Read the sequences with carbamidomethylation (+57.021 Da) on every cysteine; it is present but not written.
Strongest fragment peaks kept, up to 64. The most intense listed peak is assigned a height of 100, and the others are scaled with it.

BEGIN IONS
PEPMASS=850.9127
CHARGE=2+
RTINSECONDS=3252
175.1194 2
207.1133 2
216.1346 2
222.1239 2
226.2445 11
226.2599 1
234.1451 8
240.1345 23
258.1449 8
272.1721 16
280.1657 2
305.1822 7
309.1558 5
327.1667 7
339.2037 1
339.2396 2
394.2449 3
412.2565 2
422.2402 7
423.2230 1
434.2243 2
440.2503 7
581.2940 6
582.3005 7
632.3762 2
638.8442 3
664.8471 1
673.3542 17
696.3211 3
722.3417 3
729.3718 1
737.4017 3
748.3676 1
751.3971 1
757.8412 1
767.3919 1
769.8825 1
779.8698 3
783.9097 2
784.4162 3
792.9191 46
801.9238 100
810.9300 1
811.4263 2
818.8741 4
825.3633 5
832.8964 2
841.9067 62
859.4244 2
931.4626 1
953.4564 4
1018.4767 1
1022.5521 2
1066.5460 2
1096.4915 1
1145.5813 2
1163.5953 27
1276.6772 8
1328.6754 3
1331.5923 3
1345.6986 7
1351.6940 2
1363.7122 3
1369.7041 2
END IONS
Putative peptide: EKS[+79.9663]LPLKEDFEASK
Confidence: 0.99
Precursor error: +2.3 ppm | Bond coverage: 11 of 13 | Measured neutral mass: 1699.811 Da
Peak assignments: y2-H2O+ 216.1346; y2+ 234.1451; b2-H2O+ 240.1345; b2+ 258.1449; y3+ 305.1822; b3-H3PO4+ 327.1667; internal PLK 339.2396; y4+ 434.2243; b4-H3PO4+ 440.2503; y5+ 581.2940; y10++ 582.3005; y11++ 638.8442; y12-H3PO4++ 673.3542; y6+ 696.3211; y12++ 722.3417; y13-H3PO4++ 737.4017; b6+ 748.3676; parent-H3PO4++ 801.9238; y7+ 825.3633; parent-H2O++ 841.9067; y8+ 953.4564; b9-H3PO4+ 1022.5521; y9+ 1066.5460; y10-H2O+ 1145.5813; y10+ 1163.5953; y11+ 1276.6772; y12-H3PO4+ 1345.6986; b12-H3PO4+ 1369.7041

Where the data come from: In terms of species, the sample is from Arabidopsis thaliana. Sample conditions: strain: Col-0; genotype: wild type; material: shoot; treatment: abscisic acid (ABA); dose: 50 µM; time: 90 min; extract: phosphopeptide enrichment (HAMMOC). Cleavage enzyme: trypsin. Run on Q Exactive, fragmented with HCD.